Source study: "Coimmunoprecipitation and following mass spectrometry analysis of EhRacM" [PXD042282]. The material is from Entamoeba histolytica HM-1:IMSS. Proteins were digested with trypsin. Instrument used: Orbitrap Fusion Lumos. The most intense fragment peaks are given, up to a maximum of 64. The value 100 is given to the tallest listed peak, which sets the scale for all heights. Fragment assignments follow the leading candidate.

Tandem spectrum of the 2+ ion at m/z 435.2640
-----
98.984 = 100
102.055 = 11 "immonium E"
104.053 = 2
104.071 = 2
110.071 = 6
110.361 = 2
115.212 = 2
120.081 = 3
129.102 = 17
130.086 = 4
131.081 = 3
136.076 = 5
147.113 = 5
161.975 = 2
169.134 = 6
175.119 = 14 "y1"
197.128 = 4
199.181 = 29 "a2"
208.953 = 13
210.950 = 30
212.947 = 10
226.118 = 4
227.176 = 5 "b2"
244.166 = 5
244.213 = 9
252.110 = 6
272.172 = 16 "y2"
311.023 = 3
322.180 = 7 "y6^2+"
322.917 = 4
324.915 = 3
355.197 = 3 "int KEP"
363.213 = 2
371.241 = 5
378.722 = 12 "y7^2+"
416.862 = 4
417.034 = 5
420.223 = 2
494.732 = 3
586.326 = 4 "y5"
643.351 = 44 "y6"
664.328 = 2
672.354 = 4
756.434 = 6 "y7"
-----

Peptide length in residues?
Length: 8 residues.

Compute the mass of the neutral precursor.
Subtract 1.00728 from the m/z and multiply the result by 2: 868.513 Da.

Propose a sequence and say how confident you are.
LIGGKEPR
Probability: 98%

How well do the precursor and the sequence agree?
The theoretical value, m/z 435.2638, yields a relative error of +0.5 ppm.

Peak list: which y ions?
y1, y2, y5, y6 and y7.